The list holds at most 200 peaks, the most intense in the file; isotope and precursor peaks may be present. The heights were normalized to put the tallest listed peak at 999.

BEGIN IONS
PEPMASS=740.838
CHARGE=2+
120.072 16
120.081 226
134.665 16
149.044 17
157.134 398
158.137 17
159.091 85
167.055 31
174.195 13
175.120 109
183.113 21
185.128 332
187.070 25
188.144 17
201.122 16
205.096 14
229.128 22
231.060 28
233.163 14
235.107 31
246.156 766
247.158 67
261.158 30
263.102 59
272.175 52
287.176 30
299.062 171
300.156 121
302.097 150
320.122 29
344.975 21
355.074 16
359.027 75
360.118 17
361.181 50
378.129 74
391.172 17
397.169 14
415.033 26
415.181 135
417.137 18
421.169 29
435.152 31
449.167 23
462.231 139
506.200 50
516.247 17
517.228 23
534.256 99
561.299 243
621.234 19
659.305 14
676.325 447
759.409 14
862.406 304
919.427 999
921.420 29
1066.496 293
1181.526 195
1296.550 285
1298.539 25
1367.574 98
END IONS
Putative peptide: LADDFGWDVTDAR - 99%
Matched intensity: 86%
Bond coverage: 11 of 12
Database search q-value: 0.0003
Source protein: Elongation factor 2 (BJF96_g2398, A0A2J8CTE7)
Organism: Verticillium dahliae
Peptide ends: one end was not made by the enzyme
Fragment matches:
120.081	imm F
157.134	a2
158.137	a2 isotope
159.091	imm W
175.120	y1
183.113	int(VT-H2O)
185.128	b2
187.070	int(AD)
201.122	int(VT)
205.096	int(FG)
229.128	y2-NH3
231.060	int(DD)
235.107	int(DF-CO)
246.156	y2
247.158	y2 isotope
263.102	int(DF)
300.156	b3
302.097	int(ADD)
320.122	int(DFG)
361.181	y3
378.129	int(DDF)
397.169	b4-H2O
415.181	b4
435.152	int(DDFG)
449.167	int(ADDF)
462.231	y4
506.200	int(DFGW)
561.299	y5
659.305	y6-NH3
676.325	y6
862.406	y7
919.427	y8
1066.496	y9
1181.526	y10
1296.550	y11

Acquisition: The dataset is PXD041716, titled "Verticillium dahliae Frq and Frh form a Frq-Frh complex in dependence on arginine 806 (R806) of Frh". The sample is from Verticillium dahliae JR2. Sample conditions: strain: JR2; material: mycelium; medium: simulated xylem medium; time: 2 days; extract: GFP pull-down eluate. The protein sample was treated with trypsin for digestion. Analysis was carried out on Q Exactive HF. Multiply charged fragments may be listed at their singly charged m/z, since the data were charge-deconvoluted.